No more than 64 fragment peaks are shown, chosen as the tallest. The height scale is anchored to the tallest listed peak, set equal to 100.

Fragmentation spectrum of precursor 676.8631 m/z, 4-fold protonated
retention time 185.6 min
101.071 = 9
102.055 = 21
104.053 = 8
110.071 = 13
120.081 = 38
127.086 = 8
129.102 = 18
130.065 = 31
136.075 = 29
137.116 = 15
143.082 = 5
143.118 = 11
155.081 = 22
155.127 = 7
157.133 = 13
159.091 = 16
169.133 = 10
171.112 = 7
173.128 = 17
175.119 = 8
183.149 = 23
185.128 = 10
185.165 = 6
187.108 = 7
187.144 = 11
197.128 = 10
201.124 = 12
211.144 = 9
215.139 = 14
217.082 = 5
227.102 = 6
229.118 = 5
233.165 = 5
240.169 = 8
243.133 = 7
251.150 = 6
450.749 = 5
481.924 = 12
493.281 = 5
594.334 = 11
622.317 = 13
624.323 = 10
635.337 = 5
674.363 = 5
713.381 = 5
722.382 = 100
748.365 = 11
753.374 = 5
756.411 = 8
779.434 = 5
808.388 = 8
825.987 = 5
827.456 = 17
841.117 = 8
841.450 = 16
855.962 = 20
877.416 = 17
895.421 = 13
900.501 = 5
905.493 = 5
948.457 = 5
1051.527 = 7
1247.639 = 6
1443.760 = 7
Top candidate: HLELEWSVGPIPVGDTWGKEVISR
Assignment confidence: 0.90
Runners-up: none in contention
Modifications: none; Calculated mass: 2703.4021 Da; Mass error: +7.8 ppm; Explained intensity: 39%; Bonds covered: 10 of 23; Source protein: Lysosomal alpha-mannosidase (MAN2B1, O00754); Protein positions: 709-732; Organism: Homo sapiens; Observed mass: 2703.423 Da
Peak identities: y(1) 175.119 | y(11) 1247.639 | y(11)^2+ 624.323 | y(13) 1443.760 | y(13)^2+ 722.382 | y(13)^3+ 481.924 | y(15)^2+ 827.456 | y(16)^2+ 855.962 | y(17)^2+ 905.493 | b(2) 251.150 | b(4) 493.281 | b(5) 622.317 | b(6) 808.388 | b(7) 895.421 | b(9) 1051.527 | y(13)-18^2+ 713.381 | b(7)-18 877.416 | E immonium 102.055 | H immonium 110.071 | W immonium 159.091

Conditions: Taxon: Homo sapiens. enzyme=trypsin. Peptide fragmentation: HCD.